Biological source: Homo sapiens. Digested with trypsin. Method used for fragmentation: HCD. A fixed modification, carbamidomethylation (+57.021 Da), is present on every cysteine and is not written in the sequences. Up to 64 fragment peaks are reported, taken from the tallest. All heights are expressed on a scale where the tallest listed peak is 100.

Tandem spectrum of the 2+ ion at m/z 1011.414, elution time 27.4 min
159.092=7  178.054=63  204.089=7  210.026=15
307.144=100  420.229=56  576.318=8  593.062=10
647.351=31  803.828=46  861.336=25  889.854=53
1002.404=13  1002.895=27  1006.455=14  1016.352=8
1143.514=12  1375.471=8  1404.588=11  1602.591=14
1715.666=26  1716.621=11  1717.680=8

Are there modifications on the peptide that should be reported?
Yes, list deamidation on N4.

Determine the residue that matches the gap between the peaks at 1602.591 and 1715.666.
gap=113.075; residue=leucine or isoleucine (L/I); residue mass=113.084

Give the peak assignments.
mz,ion
307.144,y2 +CK
420.229,y3 +I
576.318,y5 +GV
647.351,y6 +A
1006.455,y9 +DED
1143.514,y10 +H
1404.588,y12 +CT
803.828,y14²⁺ +SD
861.336,y15²⁺ +N[+0.9840]
889.854,y16²⁺ +G
1016.352,b9
1602.591,b15
1715.666,b16 +I
1002.404,prec-H2O²⁺
1002.895,prec-NH3²⁺
159.092,imm. W

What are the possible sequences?
GWGN[+0.9840]SDCTHDEDAGVICK - fairly confident

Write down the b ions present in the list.
b9, b15 and b16.